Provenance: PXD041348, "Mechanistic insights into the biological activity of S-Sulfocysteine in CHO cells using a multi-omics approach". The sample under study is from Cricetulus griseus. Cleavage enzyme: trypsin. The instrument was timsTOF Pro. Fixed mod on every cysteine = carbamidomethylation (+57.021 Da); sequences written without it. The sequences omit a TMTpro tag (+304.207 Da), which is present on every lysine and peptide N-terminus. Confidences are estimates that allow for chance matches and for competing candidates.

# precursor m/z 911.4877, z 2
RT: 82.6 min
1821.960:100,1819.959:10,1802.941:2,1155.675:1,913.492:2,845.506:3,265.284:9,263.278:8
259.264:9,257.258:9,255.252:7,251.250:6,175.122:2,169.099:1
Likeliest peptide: LEDSSNQVTQAVAR
Confidence: 60%
Labelled peaks: {"y1": 175.12, "prec": 1821.96}